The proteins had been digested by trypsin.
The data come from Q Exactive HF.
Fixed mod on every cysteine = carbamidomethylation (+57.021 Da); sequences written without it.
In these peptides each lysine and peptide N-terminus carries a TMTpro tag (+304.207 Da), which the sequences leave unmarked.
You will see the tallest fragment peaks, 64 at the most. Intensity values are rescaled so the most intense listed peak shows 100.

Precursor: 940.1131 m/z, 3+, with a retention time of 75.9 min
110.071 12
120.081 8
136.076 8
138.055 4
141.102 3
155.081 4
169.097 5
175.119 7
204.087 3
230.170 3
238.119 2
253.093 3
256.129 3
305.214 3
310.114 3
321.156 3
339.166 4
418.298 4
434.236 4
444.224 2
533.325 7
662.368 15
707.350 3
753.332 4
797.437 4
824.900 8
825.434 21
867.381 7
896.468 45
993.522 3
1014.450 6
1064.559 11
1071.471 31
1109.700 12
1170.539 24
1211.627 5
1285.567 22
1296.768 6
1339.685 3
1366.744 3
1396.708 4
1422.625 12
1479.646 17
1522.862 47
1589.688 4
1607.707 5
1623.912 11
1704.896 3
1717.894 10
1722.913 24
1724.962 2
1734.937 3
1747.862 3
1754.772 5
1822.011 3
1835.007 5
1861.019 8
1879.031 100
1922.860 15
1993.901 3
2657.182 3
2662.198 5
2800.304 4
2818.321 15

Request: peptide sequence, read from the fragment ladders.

Precursor: m/z 940.1131; charge: 3+; neutral mass: 2817.317 Da.

In the y series, reading runs from the C-terminus and begins at water plus a proton (19.018):
y1 175.119: +156.101 = R
y ion 434.236: +259.117 = possibly C(+57.02) + V, or M + Q (order not shown)
y ion 707.350: +273.114 = possibly C(+57.02) + L/I, or S + W (order not shown)
y ion 867.381: +160.031 = C(+57.02)
y ion 1014.450: +147.069 = F
y ion 1071.471: +57.021 = G
y ion 1170.539: +99.068 = V
y ion 1285.567: +115.028 = D
y ion 1422.625: +137.058 = H
y ion 1479.646: +57.021 = G
y ion 1607.707: +128.061 = Q
y ion 1754.772: +147.065 = F
y ion 1922.860: +168.088 = possibly A + P (order not shown)
y ion 1993.901: +71.041 = A
MH+ minus the last y ion: 824.42 = a gap, not read here

b series from the N-terminal end, starting value H+ (1.007):
b1 418.298: +417.291 = L/I with the terminal +304.21
b2 533.325: +115.027 = D
b3 662.368: +129.043 = E
b4 825.434: +163.066 = Y
b5 896.468: +71.034 = A
b6 993.522: +97.054 = P
b7 1064.559: +71.037 = A
b8 1211.627: +147.068 = F
b9 1339.685: +128.058 = Q
b10 1396.708: +57.023 = G
b ion 1747.862: +351.154 = a gap, not read here

Partial sequence: LDEYAPAFQGHDVGFC(273.114 Da)(259.117 Da)R. L = Leu or Ile.

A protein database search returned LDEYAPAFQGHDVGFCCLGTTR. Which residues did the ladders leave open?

273.114: C(+57.02)L, 273.115 by calculation
259.117: GTT, 259.117 by calculation
Total: 2817.318 Da calculated, 2817.317 Da from the precursor.

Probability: 0.99
Interpreted peaks:
110.071  immonium H
120.081  immonium F
136.076  immonium Y
141.102  AP-28 internal
169.097  AP internal
175.119  y1
253.093  HD internal
305.214  cleaved tag
310.114  GHD internal
418.298  b1
434.236  y4
444.224  PAFQ internal
533.325  b2
662.368  b3
707.350  y6
797.437  a4
824.900  b12^2+
825.434  b4
867.381  y7
896.468  b5
993.522  b6
1014.450  y8
1064.559  b7
1071.471  y9
1170.539  y10
1211.627  b8
1285.567  y11
1339.685  b9
1396.708  b10
1422.625  y12
1479.646  y13
1589.688  y14-18
1607.707  y14
1747.862  b13
1754.772  y15
1922.860  y17
1993.901  y18
2818.321  precursor